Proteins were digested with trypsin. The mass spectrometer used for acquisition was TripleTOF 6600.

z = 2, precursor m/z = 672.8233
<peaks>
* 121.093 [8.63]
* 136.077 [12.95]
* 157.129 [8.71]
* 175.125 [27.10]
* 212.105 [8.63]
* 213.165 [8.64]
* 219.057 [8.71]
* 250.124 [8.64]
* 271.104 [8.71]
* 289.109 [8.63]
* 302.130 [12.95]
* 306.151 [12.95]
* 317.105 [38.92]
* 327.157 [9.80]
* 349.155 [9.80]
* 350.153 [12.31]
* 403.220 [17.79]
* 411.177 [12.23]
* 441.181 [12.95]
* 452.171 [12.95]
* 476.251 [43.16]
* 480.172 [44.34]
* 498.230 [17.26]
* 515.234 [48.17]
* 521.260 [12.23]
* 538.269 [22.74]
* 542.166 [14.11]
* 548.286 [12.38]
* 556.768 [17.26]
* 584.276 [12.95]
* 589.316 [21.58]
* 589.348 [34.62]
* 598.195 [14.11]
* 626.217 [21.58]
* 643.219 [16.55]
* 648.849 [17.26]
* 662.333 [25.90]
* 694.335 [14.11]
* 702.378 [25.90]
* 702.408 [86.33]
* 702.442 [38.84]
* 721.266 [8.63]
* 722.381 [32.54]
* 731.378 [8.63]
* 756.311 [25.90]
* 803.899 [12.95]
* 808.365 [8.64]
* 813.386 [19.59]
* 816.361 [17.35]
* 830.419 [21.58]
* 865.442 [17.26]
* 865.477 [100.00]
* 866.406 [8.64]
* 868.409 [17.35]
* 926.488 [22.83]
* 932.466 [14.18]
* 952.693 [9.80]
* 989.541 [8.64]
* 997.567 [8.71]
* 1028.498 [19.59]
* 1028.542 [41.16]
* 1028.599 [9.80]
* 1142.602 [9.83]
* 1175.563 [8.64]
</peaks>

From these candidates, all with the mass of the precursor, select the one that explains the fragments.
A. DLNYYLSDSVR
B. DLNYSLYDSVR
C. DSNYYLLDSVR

C, which is DSNYYLLDSVR. Matched b and y ions by option: 1 for A, 1 for B and 8 for C.

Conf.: secure, 99%
What each peak is:
136.077	immonium Y
289.109	a3+
317.105	b3+
476.251	y4+
480.172	b4+
626.217	b5-NH3+
702.408	y6+
756.311	b6+
865.477	y7+
1028.542	y8+
1142.602	y9+